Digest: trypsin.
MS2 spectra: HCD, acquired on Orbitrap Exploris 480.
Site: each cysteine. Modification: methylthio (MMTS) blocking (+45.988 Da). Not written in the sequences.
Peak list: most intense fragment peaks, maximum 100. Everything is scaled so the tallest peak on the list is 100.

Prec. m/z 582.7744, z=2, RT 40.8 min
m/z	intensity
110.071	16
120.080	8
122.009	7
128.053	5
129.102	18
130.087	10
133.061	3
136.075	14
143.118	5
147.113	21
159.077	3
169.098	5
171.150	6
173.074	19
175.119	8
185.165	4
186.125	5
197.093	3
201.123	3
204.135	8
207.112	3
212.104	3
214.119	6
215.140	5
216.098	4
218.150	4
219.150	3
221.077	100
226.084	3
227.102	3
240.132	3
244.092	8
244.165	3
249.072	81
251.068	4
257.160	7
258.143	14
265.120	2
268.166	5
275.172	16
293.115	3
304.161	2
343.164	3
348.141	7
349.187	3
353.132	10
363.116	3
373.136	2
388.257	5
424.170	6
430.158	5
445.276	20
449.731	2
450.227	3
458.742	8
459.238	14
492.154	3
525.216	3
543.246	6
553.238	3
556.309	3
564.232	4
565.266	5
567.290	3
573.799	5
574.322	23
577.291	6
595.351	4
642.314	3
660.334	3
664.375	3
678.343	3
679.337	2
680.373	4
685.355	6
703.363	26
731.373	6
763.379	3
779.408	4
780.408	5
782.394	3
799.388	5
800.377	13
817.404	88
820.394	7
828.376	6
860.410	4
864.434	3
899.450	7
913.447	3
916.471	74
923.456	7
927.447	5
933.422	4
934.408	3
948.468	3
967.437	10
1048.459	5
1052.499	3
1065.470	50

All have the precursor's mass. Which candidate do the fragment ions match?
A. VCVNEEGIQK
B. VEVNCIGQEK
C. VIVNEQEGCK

A. The matched b and y ions number 12 for A, 3 for B and 3 for C.

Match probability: 99%
Fragment annotation: y1-H2O = 129.102, y1-NH3 = 130.087, y1 = 147.113, internal VN-CO = 186.125, internal VN = 214.119, internal NE-CO = 216.098, a2 = 221.077, internal NE-H2O = 226.084, internal NE = 244.092, b2 = 249.072, y2-H2O = 257.160, y2-NH3 = 258.143, y2 = 275.172, internal VNE = 343.164, b3 = 348.141, internal CVN = 363.116, internal NEE = 373.136, y3 = 388.257, internal NEEG = 430.158, y4 = 445.276, y8-H2O 2+ = 449.731, y8-NH3 2+ = 450.227, y8 2+ = 458.742, internal CVNE = 492.154, y5-H2O = 556.309, y5 = 574.322, y6-H2O = 685.355, y6 = 703.363, y7-H2O = 799.388, y7-NH3 = 800.377, y7 = 817.404, y8-NH3 = 899.450, y8 = 916.471, y9 = 1065.470